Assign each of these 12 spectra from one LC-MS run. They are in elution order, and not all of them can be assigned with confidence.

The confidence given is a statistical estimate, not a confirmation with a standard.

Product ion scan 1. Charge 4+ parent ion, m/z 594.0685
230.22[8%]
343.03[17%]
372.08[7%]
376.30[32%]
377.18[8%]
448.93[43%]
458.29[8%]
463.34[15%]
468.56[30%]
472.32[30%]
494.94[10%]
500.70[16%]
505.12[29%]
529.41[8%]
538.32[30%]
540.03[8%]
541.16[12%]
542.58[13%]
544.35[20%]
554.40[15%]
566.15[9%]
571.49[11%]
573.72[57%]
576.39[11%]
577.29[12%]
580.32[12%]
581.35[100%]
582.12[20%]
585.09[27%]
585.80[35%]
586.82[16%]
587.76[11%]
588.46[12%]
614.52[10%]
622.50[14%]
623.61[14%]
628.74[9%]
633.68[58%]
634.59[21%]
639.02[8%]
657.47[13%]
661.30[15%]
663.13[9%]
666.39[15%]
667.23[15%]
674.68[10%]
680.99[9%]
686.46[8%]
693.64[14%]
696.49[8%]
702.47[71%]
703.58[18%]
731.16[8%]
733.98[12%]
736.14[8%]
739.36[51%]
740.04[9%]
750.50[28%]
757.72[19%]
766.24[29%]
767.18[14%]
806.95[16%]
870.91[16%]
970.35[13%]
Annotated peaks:
y1 +K[+229.1629] 376.30
y7^2+ 577.29
y9^2+ +HL 702.47
b2 +[+229.1629]-LE 472.32
b6 970.35
b10^2+ 750.50
b11^2+ +L 806.95
b12^2+ +Q 870.91
b4-18 696.49
a4 686.46
y8^2+ or y3 633.68
y1 iso1 377.18
Candidates:
#1 [+229.1629]-LEQNQQHLQELQQEK[+229.1629] and a sodium ion in place of a proton (+21.982 Da), position not fixed by the fragments - 90%

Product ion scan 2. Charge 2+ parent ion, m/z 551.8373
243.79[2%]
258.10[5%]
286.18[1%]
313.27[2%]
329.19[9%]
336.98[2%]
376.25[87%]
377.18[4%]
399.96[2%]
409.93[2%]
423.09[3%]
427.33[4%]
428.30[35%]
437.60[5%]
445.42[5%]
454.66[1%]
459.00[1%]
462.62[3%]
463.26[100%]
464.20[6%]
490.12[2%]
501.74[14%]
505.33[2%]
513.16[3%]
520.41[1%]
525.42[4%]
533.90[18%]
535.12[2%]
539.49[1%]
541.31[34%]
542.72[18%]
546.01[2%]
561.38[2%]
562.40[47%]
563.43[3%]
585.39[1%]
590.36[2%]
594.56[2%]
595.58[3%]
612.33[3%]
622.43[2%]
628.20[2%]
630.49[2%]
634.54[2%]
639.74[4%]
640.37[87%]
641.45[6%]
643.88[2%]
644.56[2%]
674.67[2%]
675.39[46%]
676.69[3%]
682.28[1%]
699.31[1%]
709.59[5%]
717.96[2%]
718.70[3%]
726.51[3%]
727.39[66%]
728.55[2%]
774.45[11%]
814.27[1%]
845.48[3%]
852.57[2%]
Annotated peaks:
y1 +K[+229.1629] 376.25
y2 +S 463.26
y3 +V 562.40
y4 +L 675.39
y5 +V 774.45
y6 +A 845.48
b3 +DAA 258.10
b4 +A 329.19
b5 +V 428.30
b6 +L 541.31
b7 +V 640.37
b8 +S 727.39
b7-18 622.43
a7 612.33
parent-18^2+ 542.72
y1 iso1 377.18
y2 iso1 464.20
y3 iso1 563.43
b7 iso1 641.45
b8 iso1 728.55
Candidates:
#1 DAAAVLVSK[+229.1629] - 99%
From protein: Tubulin-specific chaperone D (Tbcd, Q8BYA0)
Residues the ladder does not order: D1-A3

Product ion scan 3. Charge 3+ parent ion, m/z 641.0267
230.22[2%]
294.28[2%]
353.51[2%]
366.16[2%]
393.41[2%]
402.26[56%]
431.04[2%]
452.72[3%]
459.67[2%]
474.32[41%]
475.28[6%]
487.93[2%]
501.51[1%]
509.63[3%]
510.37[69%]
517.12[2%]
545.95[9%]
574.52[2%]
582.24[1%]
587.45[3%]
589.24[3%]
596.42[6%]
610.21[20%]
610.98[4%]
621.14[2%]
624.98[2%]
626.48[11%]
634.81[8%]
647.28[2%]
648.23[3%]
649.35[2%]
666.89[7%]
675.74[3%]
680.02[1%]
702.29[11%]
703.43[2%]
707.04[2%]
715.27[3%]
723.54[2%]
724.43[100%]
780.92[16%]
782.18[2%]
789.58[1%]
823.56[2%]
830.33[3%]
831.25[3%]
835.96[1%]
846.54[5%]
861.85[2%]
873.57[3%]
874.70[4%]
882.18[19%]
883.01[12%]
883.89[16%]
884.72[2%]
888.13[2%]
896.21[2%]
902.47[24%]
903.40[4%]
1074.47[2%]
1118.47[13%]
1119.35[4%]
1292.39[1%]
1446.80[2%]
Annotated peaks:
y4 474.32
y5 +D 589.24
y6 +L 702.29
y8 +AE 902.47
y10 +TD 1118.47
b1 +[+229.1629]-K[+229.1629] 587.45
b3^2+ +TD 402.26
b4^2+ +T 452.72
b5^2+ +D 510.37
b6^2+ +A 545.95
b7^2+ +E 610.21
b8^2+ +L 666.89
b9^2+ +D 724.43
b10^2+ +L 780.92
b11^2+ +V 830.33
y4 iso1 475.28
y6 iso1 703.43
y8 iso1 903.40
y10 iso1 1119.35
Candidates:
#1 [+229.1629]-K[+229.1629]TDTDAELDLVSR - 99%
From protein: C-1-tetrahydrofolate synthase, cytoplasmic (Mthfd1, Q922D8)
Residues the ladder does not order: T2-D3, S12-R13

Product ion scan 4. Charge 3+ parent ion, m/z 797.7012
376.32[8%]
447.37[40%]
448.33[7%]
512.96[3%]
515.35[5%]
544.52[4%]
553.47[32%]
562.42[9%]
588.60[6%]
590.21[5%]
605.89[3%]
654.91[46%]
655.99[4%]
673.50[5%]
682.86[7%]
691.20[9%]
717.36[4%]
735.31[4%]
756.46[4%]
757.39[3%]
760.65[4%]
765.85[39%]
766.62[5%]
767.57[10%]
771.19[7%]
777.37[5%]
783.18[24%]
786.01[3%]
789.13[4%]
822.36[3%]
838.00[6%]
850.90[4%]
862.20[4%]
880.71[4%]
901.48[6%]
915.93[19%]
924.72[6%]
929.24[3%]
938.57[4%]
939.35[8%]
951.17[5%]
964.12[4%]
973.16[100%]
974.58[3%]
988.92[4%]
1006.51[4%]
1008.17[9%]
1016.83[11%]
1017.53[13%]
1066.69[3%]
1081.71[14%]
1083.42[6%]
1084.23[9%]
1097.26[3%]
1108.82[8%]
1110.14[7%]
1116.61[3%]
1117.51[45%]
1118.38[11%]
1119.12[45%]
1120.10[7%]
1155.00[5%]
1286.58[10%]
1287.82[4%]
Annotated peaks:
y1 +K[+229.1629] 376.32
y2 +A 447.37
y3 +D 562.42
y4 +E 691.20
y5 +M 822.36
y7 +C[+57.0215]T 1083.42
y10^2+ +SGD[+21.9819] 682.86
y11^2+ +F 756.46
y12^2+ +Y 838.00
y16^2+ 1016.83
b3 +[+229.1629]-EGV 515.35
b5 +TT 717.36
b10^2+ 654.91
b13^2+ +C[+57.0215]TM 850.90
b15^2+ +ED 973.16
y4-18 673.50
y16-18^2+ or b16^2+ 1008.17
y2 iso1 448.33
Candidates:
#1 [+229.1629]-EGVTTYFSGDC[+57.0215]TMEDAK[+229.1629] and a sodium ion in place of a proton (+21.982 Da), position not fixed by the fragments - 90%

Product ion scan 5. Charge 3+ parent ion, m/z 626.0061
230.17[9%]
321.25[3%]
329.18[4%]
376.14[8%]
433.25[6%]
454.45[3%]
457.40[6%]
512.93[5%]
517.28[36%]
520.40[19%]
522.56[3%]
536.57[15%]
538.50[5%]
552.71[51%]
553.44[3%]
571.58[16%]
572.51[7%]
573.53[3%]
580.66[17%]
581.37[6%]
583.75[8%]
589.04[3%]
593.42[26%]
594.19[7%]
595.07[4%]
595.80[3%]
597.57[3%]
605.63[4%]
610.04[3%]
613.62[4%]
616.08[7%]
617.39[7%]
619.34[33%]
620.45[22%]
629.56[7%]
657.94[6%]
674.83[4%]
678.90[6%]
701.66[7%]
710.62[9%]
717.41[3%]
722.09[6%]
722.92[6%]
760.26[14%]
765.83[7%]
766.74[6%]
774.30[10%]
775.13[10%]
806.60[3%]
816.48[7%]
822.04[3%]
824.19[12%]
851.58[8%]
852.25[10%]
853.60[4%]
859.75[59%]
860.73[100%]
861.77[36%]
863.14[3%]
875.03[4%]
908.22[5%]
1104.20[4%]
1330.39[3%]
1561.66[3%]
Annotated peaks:
y1 +K[+229.1629] 376.14
y2 +G 433.25
y3 +S 520.40
y4 +V 619.34
y8^2+ 552.71
y11^2+ +NMA 710.62
y12^2+ +Q 774.30
b1 +[+229.1629]-V 329.18
b2 +Q 457.40
b3 +N 571.58
b9^2+ 629.56
b10^2+ +V 678.90
b3-18 553.44
b3 iso1 572.51
Candidates:
#1 [+229.1629]-VQNMALYADVSGK[+229.1629], carrying a sodium ion in place of a proton (+21.982 Da) at an undetermined site - 90%
From protein: Translocon-associated protein subunit delta (Ssr4, Q62186)

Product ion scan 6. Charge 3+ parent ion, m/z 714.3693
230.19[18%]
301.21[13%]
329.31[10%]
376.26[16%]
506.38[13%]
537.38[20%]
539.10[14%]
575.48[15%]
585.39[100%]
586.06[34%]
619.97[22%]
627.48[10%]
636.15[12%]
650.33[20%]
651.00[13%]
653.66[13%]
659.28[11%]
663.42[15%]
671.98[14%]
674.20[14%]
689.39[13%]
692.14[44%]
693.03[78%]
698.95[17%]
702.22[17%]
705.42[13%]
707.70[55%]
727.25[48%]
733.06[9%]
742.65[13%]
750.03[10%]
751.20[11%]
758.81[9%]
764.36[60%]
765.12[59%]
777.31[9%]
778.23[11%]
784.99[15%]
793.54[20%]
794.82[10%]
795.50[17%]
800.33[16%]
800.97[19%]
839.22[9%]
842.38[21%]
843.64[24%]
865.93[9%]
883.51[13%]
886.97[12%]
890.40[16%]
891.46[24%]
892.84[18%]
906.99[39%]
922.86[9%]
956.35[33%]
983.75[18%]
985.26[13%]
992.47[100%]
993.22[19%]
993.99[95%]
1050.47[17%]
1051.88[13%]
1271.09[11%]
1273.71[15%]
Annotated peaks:
y1 +K[+229.1629] 376.26
y4 +STY 727.25
y5 +D 842.38
y7 +GE[+21.9819] 1050.47
y8^2+ +V 575.48
y10^2+ +YW 750.03
y11^2+ +S 793.54
y13^2+ +LN 906.99
b1 +[+229.1629]-V 329.31
b6 992.47
b9^2+ +VGE[+21.9819] 650.33
b10^2+ +D 707.70
b13^2+ +STY 883.51
b7-18^2+ 537.38
b10-18^2+ 698.95
a1 301.21
Candidates:
#1 [+229.1629]-VLNSYWVGEDSTYK[+229.1629] with a sodium ion in place of a proton (+21.982 Da); the site is not settled - 90%
From protein: Large ribosomal subunit protein eL15 (RPL15, P61313)

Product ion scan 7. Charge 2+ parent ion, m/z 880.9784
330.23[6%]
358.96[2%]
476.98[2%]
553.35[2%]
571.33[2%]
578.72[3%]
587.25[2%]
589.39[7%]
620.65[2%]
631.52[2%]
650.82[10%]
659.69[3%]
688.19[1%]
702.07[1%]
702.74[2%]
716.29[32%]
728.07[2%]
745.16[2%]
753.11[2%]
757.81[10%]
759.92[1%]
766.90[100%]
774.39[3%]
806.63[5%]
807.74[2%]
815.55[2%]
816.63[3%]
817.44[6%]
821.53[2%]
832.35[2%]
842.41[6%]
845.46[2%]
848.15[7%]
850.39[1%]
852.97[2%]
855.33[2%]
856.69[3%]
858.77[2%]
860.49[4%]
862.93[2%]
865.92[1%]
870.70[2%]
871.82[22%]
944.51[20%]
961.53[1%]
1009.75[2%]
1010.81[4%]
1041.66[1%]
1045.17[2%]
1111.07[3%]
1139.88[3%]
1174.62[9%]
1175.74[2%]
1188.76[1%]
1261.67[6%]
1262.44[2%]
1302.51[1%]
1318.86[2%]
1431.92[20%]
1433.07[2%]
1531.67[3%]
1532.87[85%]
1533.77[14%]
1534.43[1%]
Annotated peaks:
y3 +TPL 330.23
y7 716.29
b6 774.39
b8 +AV 944.51
b10 +TE 1174.62
b11 +S 1261.67
b12 +G 1318.86
b13 +L 1431.92
b14 +T 1532.87
parent-18^2+ 871.82
b10 iso1 1175.74
b13 iso1 1433.07
b14 iso1 1533.77
Candidates:
#1 [+229.1629]-TGASIDAVTESGLTPL - 99%
Residues the ladder does not order: T1-D6, A7-V8, P15-L16

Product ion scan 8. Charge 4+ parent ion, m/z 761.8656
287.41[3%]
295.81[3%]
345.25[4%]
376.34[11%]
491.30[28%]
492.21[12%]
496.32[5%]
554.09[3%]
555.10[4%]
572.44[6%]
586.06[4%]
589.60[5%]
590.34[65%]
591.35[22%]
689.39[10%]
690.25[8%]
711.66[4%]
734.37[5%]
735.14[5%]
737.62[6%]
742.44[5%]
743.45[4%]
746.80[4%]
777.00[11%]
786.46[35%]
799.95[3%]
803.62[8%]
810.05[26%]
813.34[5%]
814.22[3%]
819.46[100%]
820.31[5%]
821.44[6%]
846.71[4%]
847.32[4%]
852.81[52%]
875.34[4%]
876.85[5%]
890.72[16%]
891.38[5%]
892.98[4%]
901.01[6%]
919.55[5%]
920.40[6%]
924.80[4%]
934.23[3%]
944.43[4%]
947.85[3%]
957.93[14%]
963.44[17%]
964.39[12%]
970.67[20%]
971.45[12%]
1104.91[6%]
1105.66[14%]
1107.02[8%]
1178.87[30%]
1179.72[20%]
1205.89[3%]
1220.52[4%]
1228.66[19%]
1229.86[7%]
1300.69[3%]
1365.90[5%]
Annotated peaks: none made
Candidates: unassigned

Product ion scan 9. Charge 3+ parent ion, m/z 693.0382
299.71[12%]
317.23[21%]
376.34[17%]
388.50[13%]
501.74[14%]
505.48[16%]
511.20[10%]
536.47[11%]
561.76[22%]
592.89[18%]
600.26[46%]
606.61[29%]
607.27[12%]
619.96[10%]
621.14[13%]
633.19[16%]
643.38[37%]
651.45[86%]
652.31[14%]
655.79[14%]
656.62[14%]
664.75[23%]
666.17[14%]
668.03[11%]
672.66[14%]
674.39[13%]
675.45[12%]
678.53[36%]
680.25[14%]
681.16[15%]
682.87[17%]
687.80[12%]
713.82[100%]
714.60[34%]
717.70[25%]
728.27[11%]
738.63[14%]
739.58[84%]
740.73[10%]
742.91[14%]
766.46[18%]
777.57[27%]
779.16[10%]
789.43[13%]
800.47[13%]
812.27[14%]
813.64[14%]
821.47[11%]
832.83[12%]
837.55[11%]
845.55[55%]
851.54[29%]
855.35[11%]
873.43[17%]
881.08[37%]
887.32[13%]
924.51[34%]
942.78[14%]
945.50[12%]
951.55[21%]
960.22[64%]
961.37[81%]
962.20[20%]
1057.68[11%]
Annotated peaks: none made
Candidates: no confident match

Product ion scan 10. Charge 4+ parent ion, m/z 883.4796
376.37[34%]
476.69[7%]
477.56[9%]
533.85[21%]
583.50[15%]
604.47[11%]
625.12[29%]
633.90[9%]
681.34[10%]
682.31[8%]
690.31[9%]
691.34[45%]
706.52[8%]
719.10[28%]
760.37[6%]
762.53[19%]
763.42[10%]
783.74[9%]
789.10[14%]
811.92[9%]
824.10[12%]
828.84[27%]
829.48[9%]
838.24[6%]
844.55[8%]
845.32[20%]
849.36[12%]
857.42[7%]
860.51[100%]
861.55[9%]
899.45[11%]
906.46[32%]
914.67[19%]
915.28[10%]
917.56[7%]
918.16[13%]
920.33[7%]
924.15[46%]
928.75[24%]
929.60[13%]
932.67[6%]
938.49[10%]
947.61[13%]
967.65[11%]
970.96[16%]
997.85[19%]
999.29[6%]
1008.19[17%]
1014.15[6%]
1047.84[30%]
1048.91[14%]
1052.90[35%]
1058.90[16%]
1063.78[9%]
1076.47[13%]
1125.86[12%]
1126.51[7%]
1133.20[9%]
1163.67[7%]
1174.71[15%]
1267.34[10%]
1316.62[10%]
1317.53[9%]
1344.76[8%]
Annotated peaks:
y1 +K[+229.1629] 376.37
y3 +LD 604.47
y4 +S 691.34
y5 +A 762.53
y6 +H 899.45
y16^2+ 997.85
y18^2+ +AS 1076.47
y27^3+ 1063.78
b6^2+ 477.56
b7^2+ +L 533.85
b8^2+ +V 583.50
b9^2+ +T 633.90
b13^2+ 838.24
b14^2+ +H 906.46
b17^3+ +PAD[+21.9819] 706.52
b21^2+ 1267.34
b21^3+ 845.32
b22^2+ +V 1316.62
b23^3+ +H 924.15
b27^3+ 1052.90
y14^2+ or y22^3+ 860.51
y5 iso1 763.42
Candidates:
#1 [+229.1629]-LLSHC[+57.0215]LLVTLASHHPADFTPAVHASLDK[+229.1629] plus a sodium ion in place of a proton (+21.982 Da), site not determined - 90%

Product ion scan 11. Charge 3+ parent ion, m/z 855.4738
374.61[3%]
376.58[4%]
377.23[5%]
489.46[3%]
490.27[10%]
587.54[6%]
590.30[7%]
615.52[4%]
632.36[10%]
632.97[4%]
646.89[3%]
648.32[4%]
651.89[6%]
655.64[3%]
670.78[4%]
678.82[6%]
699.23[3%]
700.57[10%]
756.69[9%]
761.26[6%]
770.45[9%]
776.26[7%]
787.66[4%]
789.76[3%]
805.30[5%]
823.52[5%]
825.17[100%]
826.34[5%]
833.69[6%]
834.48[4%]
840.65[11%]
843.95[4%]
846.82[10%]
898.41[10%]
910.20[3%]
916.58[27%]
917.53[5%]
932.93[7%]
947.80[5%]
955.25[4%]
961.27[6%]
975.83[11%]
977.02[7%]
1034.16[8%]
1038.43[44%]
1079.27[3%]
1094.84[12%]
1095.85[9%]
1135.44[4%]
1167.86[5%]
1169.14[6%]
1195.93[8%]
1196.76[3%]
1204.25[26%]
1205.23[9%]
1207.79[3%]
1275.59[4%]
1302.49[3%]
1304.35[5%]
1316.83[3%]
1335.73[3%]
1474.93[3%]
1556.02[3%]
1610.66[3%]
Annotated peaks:
y5 615.52
y8^2+ +PNE[+21.9819] 489.46
y15^2+ 825.17
y17^2+ +SE 932.93
y19^2+ +PL 1038.43
b1 +[+229.1629]-F 377.23
b2 +I 490.27
b3 +P 587.54
b4 +L 700.57
b5 +S 787.66
b6 +E 916.58
b12 1474.93
b16^2+ 975.83
b20^2+ 1195.93
b6-18 898.41
b10-18^2+ or b10-17^2+ 632.36
y20^2+ or b18-18^2+ 1094.84
b6 iso1 917.53
Candidates:
#1 [+229.1629]-FIPLSEPAPVPPIPNEQQLAR plus a sodium ion in place of a proton (+21.982 Da), site not determined - 90%

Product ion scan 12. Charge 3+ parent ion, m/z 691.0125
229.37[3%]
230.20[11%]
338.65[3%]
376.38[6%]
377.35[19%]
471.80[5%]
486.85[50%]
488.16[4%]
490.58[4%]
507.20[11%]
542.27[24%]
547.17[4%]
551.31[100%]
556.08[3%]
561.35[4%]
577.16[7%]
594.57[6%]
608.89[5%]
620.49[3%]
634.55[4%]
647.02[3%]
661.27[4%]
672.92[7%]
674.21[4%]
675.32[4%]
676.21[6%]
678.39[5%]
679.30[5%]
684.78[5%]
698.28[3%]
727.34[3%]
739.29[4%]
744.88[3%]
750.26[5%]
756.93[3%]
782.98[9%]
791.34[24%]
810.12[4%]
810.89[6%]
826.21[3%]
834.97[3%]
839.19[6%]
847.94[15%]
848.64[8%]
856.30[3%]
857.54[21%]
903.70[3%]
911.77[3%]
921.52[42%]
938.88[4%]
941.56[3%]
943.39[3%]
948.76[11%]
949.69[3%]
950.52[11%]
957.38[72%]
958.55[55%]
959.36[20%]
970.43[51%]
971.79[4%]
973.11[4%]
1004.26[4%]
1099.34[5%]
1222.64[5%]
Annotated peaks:
y1 +K[+229.1629] 376.38
y2 +M 507.20
y4 +GW 750.26
y6 +LS 950.52
y7^2+ +E[+21.9819] 551.31
y11^2+ 791.34
y12^2+ +L 847.94
b1 +[+229.1629]-F 377.35
b6 970.43
b7^2+ +E[+21.9819] 561.35
b9^2+ +LS 661.27
y7-18^2+ 542.27
Candidates:
#1 [+229.1629]-FLSDYDELSGWMK[+229.1629], carrying a sodium ion in place of a proton (+21.982 Da) at an undetermined site - 90%
From protein: Spectrin alpha chain, erythrocytic 1 (Spta1, P08032)

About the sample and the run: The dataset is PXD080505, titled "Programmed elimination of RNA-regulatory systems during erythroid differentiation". Species in the dataset: Homo sapiens and Mus musculus. Conditions of this sample: material: sorted blood reticulocytes; method: TMT multiplexed, SPS-MS3 with FAIMS; fraction: BPRP fraction 11. Digestion protease: trypsin. MS/MS fragmentation: CID. Fragments were measured at unit resolution, so match them within 0.5 m/z.